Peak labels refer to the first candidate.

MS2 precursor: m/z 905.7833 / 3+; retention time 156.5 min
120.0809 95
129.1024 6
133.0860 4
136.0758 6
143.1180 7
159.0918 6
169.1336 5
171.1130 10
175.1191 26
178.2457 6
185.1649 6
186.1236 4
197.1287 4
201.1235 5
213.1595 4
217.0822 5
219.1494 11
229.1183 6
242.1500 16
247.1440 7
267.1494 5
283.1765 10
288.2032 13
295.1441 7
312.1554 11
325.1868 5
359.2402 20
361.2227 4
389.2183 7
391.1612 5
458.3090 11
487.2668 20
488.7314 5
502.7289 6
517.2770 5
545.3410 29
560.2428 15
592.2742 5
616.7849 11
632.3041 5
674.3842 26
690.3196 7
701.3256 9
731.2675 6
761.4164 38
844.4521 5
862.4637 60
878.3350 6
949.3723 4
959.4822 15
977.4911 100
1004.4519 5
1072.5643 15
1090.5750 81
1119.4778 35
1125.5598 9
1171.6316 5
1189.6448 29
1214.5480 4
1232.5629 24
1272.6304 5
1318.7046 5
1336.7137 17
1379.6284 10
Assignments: 175.1191 y1 +R, 288.2032 y2 +L, 359.2402 y3 +A, 458.3090 y4 +V, 545.3410 y5 +S, 674.3842 y6 +E, 761.4164 y7 +S, 862.4637 y8 +T, 977.4911 y9 +D, 1090.5750 y10 +L, 1189.6448 y11 +V, 1336.7137 y12 +F, 171.1130 b2 +AV, 242.1500 b3 +A, 389.2183 b4 +F, 517.2770 b5 +Q, 632.3041 b6 +D, 1004.4519 b9 +C[Carbamidomethyl]P[Oxidation]V, 1119.4778 b10 +D, 1232.5629 b11 +L, 1379.6284 b12 +F, 844.4521 y8-H2O, 959.4822 y9-H2O, 1072.5643 y10-H2O, 1171.6316 y11-H2O, 1318.7046 y12-H2O, 1214.5480 b11-H2O, 143.1180 a2, 361.2227 a4, 185.1649 int(VL-CO), 201.1235 int(DL-CO), 213.1595 int(VL), 217.0822 int(DT), 219.1494 int(FV-CO), 229.1183 int(DL), 247.1440 int(FV), 267.1494 int(FF-CO), 295.1441 int(FF), 391.1612 int(FQD), 120.0809 immonium F
Best candidate: AVAFQDC[Carbamidomethyl]P[Oxidation]VDLFFVLDTSESVALR (prob. 75%)

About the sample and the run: Derived from Homo sapiens. Experimental condition: material: intervertebral disc; extract: 4M guanidine hydrochloride extract, tryptic peptides; fraction: high pH reversed-phase fraction 2. Protease for the digest: trypsin. The measurements used Orbitrap Fusion Lumos as the mass spectrometer and HCD for fragmentation.